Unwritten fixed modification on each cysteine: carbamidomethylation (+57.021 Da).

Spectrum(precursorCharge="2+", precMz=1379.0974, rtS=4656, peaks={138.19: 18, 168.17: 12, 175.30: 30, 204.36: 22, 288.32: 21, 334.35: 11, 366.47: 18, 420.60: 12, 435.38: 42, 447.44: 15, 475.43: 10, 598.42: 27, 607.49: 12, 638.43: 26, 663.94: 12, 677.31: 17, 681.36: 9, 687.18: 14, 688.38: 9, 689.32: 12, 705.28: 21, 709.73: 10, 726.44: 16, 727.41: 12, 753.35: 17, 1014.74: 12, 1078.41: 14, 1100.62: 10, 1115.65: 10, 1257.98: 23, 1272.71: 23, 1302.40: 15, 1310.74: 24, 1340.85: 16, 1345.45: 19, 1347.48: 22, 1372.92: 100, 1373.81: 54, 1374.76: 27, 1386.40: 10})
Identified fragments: 1372.92: y11, 1373.81: y11 isotope, 435.38: y3, 175.30: y1, 598.42: y4, 288.32: y2, 705.28: b6, 677.31: a6, 726.44: y5, 687.18: y11++ or b6-H2O, 1014.74: y8, 1100.62: a9
Proposed sequence: VDSGCWM[+15.9949]LYEQPNFAGCQYFLR [0.90]
PTMs: oxidation on M7 | Elemental formula: C123H173N31O36S3 | Backbone bonds with an ion: 8 of 21 | Neutral mass: 2756.180 Da | Order not fixed by the main ion series: V1-W6, M7-Q11, P12-F14, A15-C17

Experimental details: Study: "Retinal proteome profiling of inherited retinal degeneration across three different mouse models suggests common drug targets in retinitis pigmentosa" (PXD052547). Sample species: Mus musculus. The sample: material: retina; genotype: RhoP23H/WT heterozygous; health: retinitis pigmentosa model (autosomal dominant). Protease: trypsin. Instrument and fragmentation method: Orbitrap Fusion Lumos, HCD. The fragment scans are low resolution (about ±0.5 m/z).